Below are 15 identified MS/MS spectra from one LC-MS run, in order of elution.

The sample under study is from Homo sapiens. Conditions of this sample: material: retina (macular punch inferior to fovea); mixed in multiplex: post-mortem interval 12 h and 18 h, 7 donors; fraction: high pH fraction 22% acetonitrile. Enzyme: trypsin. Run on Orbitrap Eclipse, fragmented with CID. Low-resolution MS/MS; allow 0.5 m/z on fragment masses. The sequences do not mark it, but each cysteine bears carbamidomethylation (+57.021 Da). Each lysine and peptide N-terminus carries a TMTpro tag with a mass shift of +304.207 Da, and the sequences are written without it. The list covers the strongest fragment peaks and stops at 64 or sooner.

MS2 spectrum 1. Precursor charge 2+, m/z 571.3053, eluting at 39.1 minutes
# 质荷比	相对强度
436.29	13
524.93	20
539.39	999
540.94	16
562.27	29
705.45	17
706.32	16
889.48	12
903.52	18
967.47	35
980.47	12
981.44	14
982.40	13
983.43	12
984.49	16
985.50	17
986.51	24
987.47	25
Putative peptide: MGLVM(+15.99)DR
Posterior probability: 90%
PTMs: oxidation on M5
Calculated mass: 1140.5956 Da
Explained intensity: 6%
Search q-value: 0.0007
Protein: Heterogeneous nuclear ribonucleoprotein M (HNRNPM, P52272)
Measured neutral mass: 1140.596 Da
Residues whose order the peaks leave open: M1-V4, M5-D6
Ions assigned: 562.27: precursor-H2O++ | 705.45: b4+ | 967.47: b6+

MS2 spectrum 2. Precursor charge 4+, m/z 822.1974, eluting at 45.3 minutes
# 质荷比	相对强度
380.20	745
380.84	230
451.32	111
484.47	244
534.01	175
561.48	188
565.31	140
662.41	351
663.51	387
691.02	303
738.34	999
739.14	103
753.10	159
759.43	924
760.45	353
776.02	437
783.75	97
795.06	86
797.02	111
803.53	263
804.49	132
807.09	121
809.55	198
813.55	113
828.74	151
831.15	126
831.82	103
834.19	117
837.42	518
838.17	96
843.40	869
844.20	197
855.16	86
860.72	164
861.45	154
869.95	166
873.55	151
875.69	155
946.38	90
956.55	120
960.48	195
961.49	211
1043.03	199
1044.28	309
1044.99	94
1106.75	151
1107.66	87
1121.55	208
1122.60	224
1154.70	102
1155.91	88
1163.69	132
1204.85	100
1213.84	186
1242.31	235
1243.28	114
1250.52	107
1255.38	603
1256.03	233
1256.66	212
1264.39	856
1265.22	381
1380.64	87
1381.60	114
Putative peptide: DGIARPEEGRPVVSGTGNDITTPPNK
Posterior probability: 90%
PTMs: only the fixed ones
Calculated mass: 3284.7610 Da
Explained intensity: 51%
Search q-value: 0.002
Protein: Isoform 3 of Microtubule-associated protein 4 (MAP4, P27816-3)
Measured neutral mass: 3284.760 Da
Residues whose order the peaks leave open: D1-E7, E8-V13, S14-D19
Ions assigned: 380.20: y4++ | 451.32: y1+ | 565.31: y2+ | 662.41: y3+ | 738.34: b19+++ | 759.43: y4+ | 760.45: y4+ isotope | 776.02: b20+++ | 803.53: y13++ | 809.55: b21+++ | 843.40: b22+++ or y5-NH3+ | 860.72: y5+ | 961.49: y6+ | 1106.75: b19++ | 1122.60: y19++ | 1204.85: b21-H2O++ | 1213.84: b21++ | 1255.38: b22-H2O++ | 1264.39: b22++

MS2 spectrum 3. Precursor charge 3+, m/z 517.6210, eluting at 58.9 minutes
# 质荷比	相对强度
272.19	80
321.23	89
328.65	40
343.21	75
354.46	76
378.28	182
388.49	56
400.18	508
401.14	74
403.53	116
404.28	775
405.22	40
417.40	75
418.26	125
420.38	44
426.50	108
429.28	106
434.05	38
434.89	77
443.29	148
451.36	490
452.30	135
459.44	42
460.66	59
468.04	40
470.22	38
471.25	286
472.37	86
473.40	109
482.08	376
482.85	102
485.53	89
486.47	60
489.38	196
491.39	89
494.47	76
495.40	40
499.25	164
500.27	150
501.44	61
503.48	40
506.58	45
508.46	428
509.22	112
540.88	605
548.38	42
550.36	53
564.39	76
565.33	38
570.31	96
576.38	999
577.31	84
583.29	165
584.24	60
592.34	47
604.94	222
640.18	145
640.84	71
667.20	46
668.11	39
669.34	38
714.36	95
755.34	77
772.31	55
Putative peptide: AEELSFVAGAPR
Posterior probability: 90%
PTMs: only the fixed ones
Calculated mass: 1549.8425 Da
Explained intensity: 36%
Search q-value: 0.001
Protein: Integrin alpha-7 (ITGA7, Q13683)
Measured neutral mass: 1549.841 Da
Residues whose order the peaks leave open: A1-E3, L4-F6, P11-R12
Ions assigned: 272.19: y2+ | 343.21: y3+ | 400.18: y4+ | 401.14: y4+ isotope | 459.44: y9++ | 471.25: y5+ | 472.37: y5+ isotope | 491.39: b6++ | 540.88: b7++ | 570.31: y6+ | 576.38: b8++ | 604.94: b9++ | 640.18: b10++

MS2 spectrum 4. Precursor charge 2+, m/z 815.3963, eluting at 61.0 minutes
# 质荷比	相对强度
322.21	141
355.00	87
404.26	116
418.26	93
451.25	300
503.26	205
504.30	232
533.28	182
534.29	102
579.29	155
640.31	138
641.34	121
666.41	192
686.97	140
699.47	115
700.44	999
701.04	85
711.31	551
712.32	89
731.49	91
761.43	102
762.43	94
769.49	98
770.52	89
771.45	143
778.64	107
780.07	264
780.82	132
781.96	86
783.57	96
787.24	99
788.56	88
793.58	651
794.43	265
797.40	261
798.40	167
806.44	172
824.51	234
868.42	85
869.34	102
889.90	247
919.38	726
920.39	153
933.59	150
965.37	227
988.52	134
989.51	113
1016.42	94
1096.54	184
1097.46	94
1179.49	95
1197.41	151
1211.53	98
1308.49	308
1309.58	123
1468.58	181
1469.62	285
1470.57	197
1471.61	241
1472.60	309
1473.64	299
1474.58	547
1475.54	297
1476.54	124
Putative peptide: QYDGTFYEFR
Posterior probability: 98%
PTMs: only the fixed ones
Calculated mass: 1628.7796 Da
Explained intensity: 25%
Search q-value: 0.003
Protein: Protein NipSnap homolog 3B (NIPSNAP3B, Q9BS92)
Measured neutral mass: 1628.778 Da
Residues whose order the peaks leave open: Y2-D3, G4-T5, F9-R10
Ions assigned: 322.21: y2+ | 451.25: y3+ | 579.29: b2-NH3+ | 711.31: b3+ | 712.32: b3+ isotope | 761.43: y5+ | 806.44: precursor-H2O++ | 869.34: b5+ | 919.38: y7+ | 920.39: y7+ isotope | 1016.42: b6+ | 1179.49: b7+ | 1197.41: y9+ | 1308.49: b8+ | 1309.58: b8+ isotope

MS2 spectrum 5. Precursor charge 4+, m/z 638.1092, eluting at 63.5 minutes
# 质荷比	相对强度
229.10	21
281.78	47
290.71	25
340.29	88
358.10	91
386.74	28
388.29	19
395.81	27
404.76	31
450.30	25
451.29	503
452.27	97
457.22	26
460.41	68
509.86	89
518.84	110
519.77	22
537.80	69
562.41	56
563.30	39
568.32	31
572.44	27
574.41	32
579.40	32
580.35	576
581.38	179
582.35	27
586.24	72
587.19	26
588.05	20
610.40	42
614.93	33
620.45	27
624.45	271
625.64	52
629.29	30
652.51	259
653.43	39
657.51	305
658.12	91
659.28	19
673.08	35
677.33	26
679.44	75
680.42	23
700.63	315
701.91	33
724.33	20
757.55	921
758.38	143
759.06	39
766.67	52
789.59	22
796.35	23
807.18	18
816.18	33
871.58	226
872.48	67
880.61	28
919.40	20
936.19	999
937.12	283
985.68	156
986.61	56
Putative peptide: EAATLEVERPLPMEVEK
Posterior probability: 99%
PTMs: only the fixed ones
Calculated mass: 2548.4068 Da
Explained intensity: 62%
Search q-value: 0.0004
Protein: Hepatoma-derived growth factor (HDGF, P51858)
Measured neutral mass: 2548.408 Da
Residues whose order the peaks leave open: E1-T4, V7-E8, P10-L11, P12-E14
Ions assigned: 340.29: y3++ | 451.29: y1+ | 452.27: y1+ isotope | 509.86: b7++ or y6-H2O++ | 518.84: y6++ | 562.41: y2-H2O+ | 580.35: y2+ | 581.38: y2+ isotope | 652.51: b9++ | 677.33: b4+ | 679.44: y3+ | 680.42: y3+ isotope | 701.91: y9++ | 757.55: b11++ | 816.18: y11++ | 871.58: b13++ or y12-H2O++ | 880.61: y12++ | 919.40: b6+ | 936.19: b14++ | 985.68: b15++

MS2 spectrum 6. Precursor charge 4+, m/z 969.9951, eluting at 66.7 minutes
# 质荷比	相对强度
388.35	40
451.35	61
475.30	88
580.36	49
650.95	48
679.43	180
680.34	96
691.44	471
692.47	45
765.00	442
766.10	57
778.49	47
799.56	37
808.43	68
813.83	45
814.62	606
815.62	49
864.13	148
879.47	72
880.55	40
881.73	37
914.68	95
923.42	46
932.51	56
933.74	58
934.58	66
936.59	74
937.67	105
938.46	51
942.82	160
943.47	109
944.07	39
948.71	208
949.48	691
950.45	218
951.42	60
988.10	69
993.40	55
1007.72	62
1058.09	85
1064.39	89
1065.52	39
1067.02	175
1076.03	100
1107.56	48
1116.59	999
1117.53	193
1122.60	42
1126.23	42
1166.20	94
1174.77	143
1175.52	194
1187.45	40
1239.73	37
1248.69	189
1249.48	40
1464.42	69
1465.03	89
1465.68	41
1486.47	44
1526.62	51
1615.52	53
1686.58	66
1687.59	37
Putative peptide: TEDGTANAGSDYEFTEGTVVFKPGDTQK
Posterior probability: 99%
PTMs: only the fixed ones
Calculated mass: 3875.9523 Da
Explained intensity: 72%
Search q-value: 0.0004
Protein: Sodium/calcium exchanger 1 (SLC8A1, P32418)
Measured neutral mass: 3875.951 Da
Residues whose order the peaks leave open: T1-T5, G9-Y12, P23-Q27
Ions assigned: 451.35: y1+ | 475.30: y6++ | 679.43: a4+ | 691.44: y7++ | 765.00: y8++ | 808.43: b5+ | 814.62: y9++ | 864.13: y10++ | 879.47: b6+ | 880.55: b6+ isotope | 914.68: y11++ | 923.42: b15-H2O++ | 943.47: y12++ | 949.48: y6+ | 950.45: y6+ isotope | 988.10: b16-H2O++ | 993.40: b7+ | 1007.72: y13++ | 1058.09: y14++ | 1064.39: b8+ | 1065.52: b8+ isotope | 1067.02: b18-H2O++ | 1076.03: b18++ | 1116.59: b19-H2O++ | 1122.60: y15-H2O++ | 1166.20: b20-H2O++ | 1175.52: b20++ | 1239.73: b21-H2O++ | 1248.69: b21++ | 1465.03: b22++ | 1486.47: b12+ | 1615.52: b13+

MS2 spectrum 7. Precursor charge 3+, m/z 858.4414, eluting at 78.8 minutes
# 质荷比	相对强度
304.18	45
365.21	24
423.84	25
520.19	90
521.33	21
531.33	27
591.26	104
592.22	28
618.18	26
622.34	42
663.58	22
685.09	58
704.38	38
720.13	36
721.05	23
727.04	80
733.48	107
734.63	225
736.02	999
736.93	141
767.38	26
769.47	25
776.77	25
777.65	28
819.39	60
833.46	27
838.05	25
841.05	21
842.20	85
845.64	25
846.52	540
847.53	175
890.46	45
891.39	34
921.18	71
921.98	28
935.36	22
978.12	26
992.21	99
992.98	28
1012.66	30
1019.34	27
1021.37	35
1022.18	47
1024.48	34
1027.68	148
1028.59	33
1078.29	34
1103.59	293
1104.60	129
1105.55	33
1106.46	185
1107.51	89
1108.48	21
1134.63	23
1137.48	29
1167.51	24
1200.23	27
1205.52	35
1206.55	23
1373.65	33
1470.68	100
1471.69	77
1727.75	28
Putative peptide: LSVEIPCPPAVSEADLATDER
Posterior probability: 99%
PTMs: only the fixed ones
Calculated mass: 2572.3015 Da
Explained intensity: 80%
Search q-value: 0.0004
Protein: Microtubule-associated protein 2 (MAP2, P11137)
Measured neutral mass: 2572.302 Da
Residues whose order the peaks leave open: L1-E4, P6-C7, P9-A10, S12-E13, T18-D19
Ions assigned: 304.18: y2+ | 520.19: y4+ | 521.33: y4+ isotope | 591.26: y5+ | 592.22: y5+ isotope | 685.09: b10++ | 704.38: y6+ | 727.04: y14-H2O++ | 733.48: b4+ | 734.63: b11++ | 736.02: y14++ | 819.39: y7+ | 833.46: b13-H2O++ | 842.20: b13++ | 846.52: b5+ | 847.53: b5+ isotope | 890.46: y8+ | 921.18: y17++ | 992.21: b16++ | 1027.68: b17++ | 1103.59: b7+ | 1104.60: b7+ isotope | 1106.46: y10+ | 1107.51: y10+ isotope | 1200.23: b20++ | 1205.52: y11+ | 1206.55: y11+ isotope | 1373.65: y13+ | 1470.68: y14+ | 1471.69: y14+ isotope | 1727.75: y16+

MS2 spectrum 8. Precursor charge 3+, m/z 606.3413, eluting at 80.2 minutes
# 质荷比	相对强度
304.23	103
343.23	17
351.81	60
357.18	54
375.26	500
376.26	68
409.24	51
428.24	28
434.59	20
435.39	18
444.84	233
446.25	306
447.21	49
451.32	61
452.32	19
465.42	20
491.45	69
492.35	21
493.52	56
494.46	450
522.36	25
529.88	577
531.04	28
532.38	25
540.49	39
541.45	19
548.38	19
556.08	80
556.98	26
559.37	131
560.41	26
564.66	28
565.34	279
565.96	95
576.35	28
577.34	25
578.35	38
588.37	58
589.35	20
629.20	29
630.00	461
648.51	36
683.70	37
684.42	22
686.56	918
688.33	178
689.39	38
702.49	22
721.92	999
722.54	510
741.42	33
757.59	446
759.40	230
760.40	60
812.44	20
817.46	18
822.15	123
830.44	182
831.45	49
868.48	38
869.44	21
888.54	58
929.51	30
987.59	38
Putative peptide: VQAVDAVAAELAAER
Posterior probability: 99%
PTMs: only the fixed ones
Calculated mass: 1816.0015 Da
Explained intensity: 80%
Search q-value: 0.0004
Protein: Spectrin beta chain, non-erythrocytic 2 (SPTBN2, O15020)
Measured neutral mass: 1816.002 Da
Residues whose order the peaks leave open: V1-Q2, A3-V4
Ions assigned: 304.23: y2+ | 357.18: y3-H2O+ | 375.26: y3+ | 428.24: y4-H2O+ | 444.84: b6++ | 446.25: y4+ | 447.21: y4+ isotope | 494.46: b7++ | 529.88: b8++ | 532.38: b2+ | 559.37: y5+ | 560.41: y5+ isotope | 565.34: b9++ | 630.00: b10++ | 684.42: b4-H2O+ | 686.56: b11++ | 688.33: y6+ | 689.39: y6+ isotope | 702.49: b4+ | 721.92: b12++ | 741.42: y7-H2O+ | 757.59: b13++ | 759.40: y7+ | 760.40: y7+ isotope | 817.46: b5+ | 822.15: b14++ | 830.44: y8+ | 831.45: y8+ isotope | 888.54: b6+ | 929.51: y9+ | 987.59: b7+

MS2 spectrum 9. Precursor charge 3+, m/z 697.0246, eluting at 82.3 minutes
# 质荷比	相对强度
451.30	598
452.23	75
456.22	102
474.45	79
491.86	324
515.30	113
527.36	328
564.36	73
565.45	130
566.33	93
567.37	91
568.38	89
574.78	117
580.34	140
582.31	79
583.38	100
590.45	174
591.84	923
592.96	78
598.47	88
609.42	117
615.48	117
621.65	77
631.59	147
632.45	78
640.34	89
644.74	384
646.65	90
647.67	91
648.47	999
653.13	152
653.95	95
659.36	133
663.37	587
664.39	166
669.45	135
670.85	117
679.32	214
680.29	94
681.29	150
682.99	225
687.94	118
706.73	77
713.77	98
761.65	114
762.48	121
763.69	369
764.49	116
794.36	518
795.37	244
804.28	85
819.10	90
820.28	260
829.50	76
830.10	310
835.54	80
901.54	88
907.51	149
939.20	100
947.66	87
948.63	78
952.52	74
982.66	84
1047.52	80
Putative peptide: SYENLAAEIMPVEYR
Posterior probability: 90%
PTMs: only the fixed ones
Calculated mass: 2088.0522 Da
Explained intensity: 37%
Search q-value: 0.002
Protein: Protein Hook homolog 1 (HOOK1, Q9UJC3)
Measured neutral mass: 2088.052 Da
Residues whose order the peaks leave open: S1-N4, L5-A6, A7-E8, V12-R15
Ions assigned: 527.36: a2+ or b7++ | 591.84: b8++ | 646.65: y11++ | 648.47: b9++ | 663.37: y5+ | 664.39: y5+ isotope | 762.48: b11++ | 794.36: y6+ | 795.37: y6+ isotope | 907.51: y7+ | 982.66: b6+

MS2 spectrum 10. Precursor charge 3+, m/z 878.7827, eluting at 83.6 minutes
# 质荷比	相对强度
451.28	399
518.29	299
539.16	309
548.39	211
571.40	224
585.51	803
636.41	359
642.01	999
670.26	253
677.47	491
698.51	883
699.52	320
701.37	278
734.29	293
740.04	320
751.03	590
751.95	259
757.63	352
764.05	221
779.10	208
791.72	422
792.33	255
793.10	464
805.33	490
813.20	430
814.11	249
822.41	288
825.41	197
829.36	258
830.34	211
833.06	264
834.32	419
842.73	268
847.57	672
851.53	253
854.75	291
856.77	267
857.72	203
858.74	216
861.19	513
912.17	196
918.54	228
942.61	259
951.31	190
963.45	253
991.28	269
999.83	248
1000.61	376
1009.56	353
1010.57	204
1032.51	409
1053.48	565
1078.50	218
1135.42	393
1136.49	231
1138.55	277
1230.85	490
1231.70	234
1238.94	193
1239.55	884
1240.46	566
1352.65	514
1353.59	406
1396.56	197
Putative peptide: SVNEALNHLLTEEEDYQGLR
Posterior probability: 99%
PTMs: only the fixed ones
Calculated mass: 2633.3258 Da
Explained intensity: 39%
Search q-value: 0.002
Protein: Clathrin heavy chain 2 (CLTCL1, P53675)
Measured neutral mass: 2633.326 Da
Residues whose order the peaks leave open: S1-E4, E13-D15, Y16-L19
Ions assigned: 585.51: b8++ | 636.41: y5+ | 642.01: b9++ | 698.51: b10++ | 734.29: b4+ or y6-NH3+ | 805.33: b5+ | 858.74: y14++ | 918.54: b6+ | 951.31: y16++ | 999.83: b15++ | 1009.56: y8+ | 1010.57: y8+ isotope | 1032.51: b7+ | 1138.55: y9+ | 1230.85: b19++ | 1239.55: y10+ | 1240.46: y10+ isotope | 1352.65: y11+ | 1353.59: y11+ isotope

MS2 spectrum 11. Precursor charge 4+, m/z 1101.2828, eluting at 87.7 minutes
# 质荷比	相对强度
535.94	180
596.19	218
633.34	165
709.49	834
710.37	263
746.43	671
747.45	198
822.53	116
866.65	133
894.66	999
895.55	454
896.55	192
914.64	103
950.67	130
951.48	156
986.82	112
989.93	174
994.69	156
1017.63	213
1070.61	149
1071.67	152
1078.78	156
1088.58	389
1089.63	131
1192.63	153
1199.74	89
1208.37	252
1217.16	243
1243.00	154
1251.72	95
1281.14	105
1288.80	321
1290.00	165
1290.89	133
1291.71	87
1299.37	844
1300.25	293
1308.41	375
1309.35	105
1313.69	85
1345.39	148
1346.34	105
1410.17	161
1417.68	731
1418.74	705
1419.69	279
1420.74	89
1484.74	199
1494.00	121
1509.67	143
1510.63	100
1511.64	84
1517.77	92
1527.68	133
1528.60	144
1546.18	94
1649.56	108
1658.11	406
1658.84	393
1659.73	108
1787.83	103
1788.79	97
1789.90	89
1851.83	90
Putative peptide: AEQLPSSAPQGSQQEQGEEESLPSSVPELQQLLCCTR
Posterior probability: 90%
PTMs: only the fixed ones
Calculated mass: 4401.1025 Da
Explained intensity: 53%
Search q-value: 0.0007
Protein: Rab GTPase-binding effector protein 2 (RABEP2, Q9H5N1)
Measured neutral mass: 4401.102 Da
Residues whose order the peaks leave open: A1-Q3, P5-S7, P9-Q10, G11-Q14, E15-E20, P23-V26, P27-Q31, C34-R37
Ions assigned: 596.19: y4+ | 633.34: b3+ | 709.49: y11++ or y5+ | 746.43: b4+ | 747.45: b4+ isotope | 822.53: y6+ | 894.66: y15++ | 994.69: y17++ | 1017.63: b7+ | 1070.61: b8-H2O+ | 1088.58: b8+ | 1089.63: b8+ isotope | 1251.72: b21++ | 1299.37: b22-H2O++ | 1308.41: b22++ | 1313.69: b10+ | 1345.39: y23++ | 1417.68: y11+ | 1418.74: y11+ isotope | 1658.11: y29++ | 1787.83: y15+ | 1788.79: y15+ isotope

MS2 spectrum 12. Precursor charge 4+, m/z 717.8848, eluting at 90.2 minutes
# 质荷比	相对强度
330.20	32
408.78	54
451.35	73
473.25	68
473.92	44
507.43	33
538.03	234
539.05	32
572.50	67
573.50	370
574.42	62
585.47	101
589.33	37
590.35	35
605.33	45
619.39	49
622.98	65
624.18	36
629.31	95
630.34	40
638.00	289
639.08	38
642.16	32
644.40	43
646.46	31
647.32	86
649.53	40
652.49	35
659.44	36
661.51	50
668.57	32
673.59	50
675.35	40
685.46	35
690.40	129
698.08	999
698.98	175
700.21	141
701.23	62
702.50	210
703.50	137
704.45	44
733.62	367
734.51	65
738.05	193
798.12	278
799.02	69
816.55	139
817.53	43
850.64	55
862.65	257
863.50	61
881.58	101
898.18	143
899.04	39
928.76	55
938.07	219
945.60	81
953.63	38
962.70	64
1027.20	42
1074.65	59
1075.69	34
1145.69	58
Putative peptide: LTAIIEEAEEAPGARPQLQDAWR
Posterior probability: 99%
PTMs: only the fixed ones
Calculated mass: 2867.5102 Da
Explained intensity: 61%
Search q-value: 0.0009
Protein: Epiplakin (EPPK1, P58107)
Measured neutral mass: 2867.510 Da
Residues whose order the peaks leave open: L1-I5, G13-A14, R15-L18, Q19-R23
Ions assigned: 538.03: b7++ | 573.50: b8++ | 585.47: y9++ | 638.00: b9++ | 649.53: y11++ | 675.35: y5+ | 698.08: y12++ | 702.50: b10++ | 733.62: y13++ | 738.05: b11++ | 798.12: y14++ | 816.55: b5+ | 817.53: b5+ isotope | 850.64: b14++ | 862.65: y15++ | 898.18: y16++ | 945.60: b6+ | 962.70: y17++ | 1027.20: y18++ | 1074.65: b7+ | 1075.69: b7+ isotope | 1145.69: b8+

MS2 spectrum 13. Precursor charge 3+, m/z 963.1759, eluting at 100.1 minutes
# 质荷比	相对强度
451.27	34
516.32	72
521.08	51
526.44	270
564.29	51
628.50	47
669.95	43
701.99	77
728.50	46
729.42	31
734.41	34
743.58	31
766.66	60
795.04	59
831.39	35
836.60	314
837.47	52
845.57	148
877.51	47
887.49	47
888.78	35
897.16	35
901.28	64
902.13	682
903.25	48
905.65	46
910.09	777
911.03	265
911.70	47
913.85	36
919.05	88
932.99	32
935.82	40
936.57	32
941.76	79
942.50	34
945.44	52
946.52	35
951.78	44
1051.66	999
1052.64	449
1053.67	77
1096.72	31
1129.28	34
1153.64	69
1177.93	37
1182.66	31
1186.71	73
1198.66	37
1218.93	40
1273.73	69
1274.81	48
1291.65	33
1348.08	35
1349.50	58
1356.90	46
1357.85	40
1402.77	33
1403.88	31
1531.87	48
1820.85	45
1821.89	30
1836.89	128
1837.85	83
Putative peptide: QLNNLADSIEEGTM(+15.99)PPELVEVIR
Posterior probability: 90%
PTMs: oxidation on M14
Calculated mass: 2886.4969 Da
Explained intensity: 60%
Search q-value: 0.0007
Protein: Guanine nucleotide-binding protein G(t) subunit alpha-2 (GNAT2, P19087)
Measured neutral mass: 2886.506 Da
Residues whose order the peaks leave open: Q1-L5, A6-I9, P15-E17, L18-V19, E20-R23
Ions assigned: 516.32: y4+ | 526.44: y9++ | 728.50: y6+ | 743.58: y13++ | 766.66: b11++ | 795.04: b12++ | 836.60: b13-H2O++ | 845.57: b13++ | 887.49: b5+ | 910.09: b14-H2O++ | 919.05: b14++ | 1051.66: y9+ | 1052.64: y9+ isotope | 1186.71: b19++ | 1198.66: y10+ | 1273.73: b9+ | 1274.81: b9+ isotope | 1356.90: y12+ | 1357.85: y12+ isotope | 1402.77: b10+ | 1403.88: b10+ isotope | 1531.87: b11+ | 1836.89: b14+ | 1837.85: b14+ isotope

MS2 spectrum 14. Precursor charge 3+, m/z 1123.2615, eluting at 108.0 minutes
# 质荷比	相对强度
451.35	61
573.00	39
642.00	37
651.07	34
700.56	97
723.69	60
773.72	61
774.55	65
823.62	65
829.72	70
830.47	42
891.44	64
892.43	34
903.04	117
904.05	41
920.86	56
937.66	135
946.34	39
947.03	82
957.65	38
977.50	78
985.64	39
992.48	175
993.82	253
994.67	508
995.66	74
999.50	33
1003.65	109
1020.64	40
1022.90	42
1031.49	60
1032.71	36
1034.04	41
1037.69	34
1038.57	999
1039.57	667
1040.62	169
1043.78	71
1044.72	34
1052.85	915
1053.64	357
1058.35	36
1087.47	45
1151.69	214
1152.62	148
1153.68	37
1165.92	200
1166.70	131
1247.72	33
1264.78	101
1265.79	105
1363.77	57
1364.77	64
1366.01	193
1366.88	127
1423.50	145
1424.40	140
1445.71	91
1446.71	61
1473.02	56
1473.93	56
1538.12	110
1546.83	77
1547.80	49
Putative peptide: NVEDETPQDLTEESLVLLPFDDLK
Posterior probability: 90%
PTMs: only the fixed ones
Calculated mass: 3366.7579 Da
Explained intensity: 50%
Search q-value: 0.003
Protein: NF-kappa-B inhibitor epsilon (NFKBIE, O00221)
Measured neutral mass: 3366.763 Da
Residues whose order the peaks leave open: N1-E5, P7-L10, E12-L15, P19-L23
Ions assigned: 451.35: y1+ | 891.44: b5+ | 892.43: b5+ isotope | 937.66: b14-H2O++ | 992.48: b6+ | 1020.64: y6-H2O+ | 1038.57: y6+ | 1039.57: y6+ isotope | 1052.85: b16++ | 1151.69: y7+ | 1152.62: y7+ isotope | 1165.92: b18++ | 1247.72: y8-NH3+ | 1264.78: y8+ | 1363.77: y9+ | 1445.71: b10+ | 1446.71: b10+ isotope | 1546.83: b11+ | 1547.80: b11+ isotope

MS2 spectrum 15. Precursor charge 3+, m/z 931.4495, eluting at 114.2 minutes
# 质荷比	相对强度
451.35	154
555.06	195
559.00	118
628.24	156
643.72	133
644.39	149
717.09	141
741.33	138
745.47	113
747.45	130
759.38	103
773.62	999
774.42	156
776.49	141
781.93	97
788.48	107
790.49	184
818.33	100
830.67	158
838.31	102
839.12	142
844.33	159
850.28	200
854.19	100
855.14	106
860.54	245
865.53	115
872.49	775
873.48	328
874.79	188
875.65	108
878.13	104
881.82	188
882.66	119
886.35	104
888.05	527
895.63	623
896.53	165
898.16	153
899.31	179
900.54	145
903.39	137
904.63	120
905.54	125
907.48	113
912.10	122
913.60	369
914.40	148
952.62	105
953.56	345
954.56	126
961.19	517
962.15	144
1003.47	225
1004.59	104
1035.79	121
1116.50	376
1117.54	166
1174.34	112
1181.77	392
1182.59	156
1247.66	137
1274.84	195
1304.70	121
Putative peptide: DIEQYYSTQIDEMPMNVADLI
Posterior probability: 90%
PTMs: only the fixed ones
Calculated mass: 2791.3257 Da
Explained intensity: 45%
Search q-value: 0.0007
Protein: Eukaryotic initiation factor 4A-III (EIF4A3, P38919)
Measured neutral mass: 2791.327 Da
Residues whose order the peaks leave open: D1-Q4, S7-T8, Q9-I10, D11-E12, P14-M15, N16-V17, A18-D19
Ions assigned: 644.39: y6+ | 773.62: b10++ | 790.49: b4+ | 872.49: y8+ | 873.48: y8+ isotope | 895.63: b12++ | 953.56: b5+ | 954.56: b5+ isotope | 961.19: b13++ | 1003.47: y9+ | 1004.59: y9+ isotope | 1116.50: b6+ | 1117.54: b6+ isotope | 1181.77: b17++ | 1247.66: y11+ | 1274.84: b19++ | 1304.70: b8+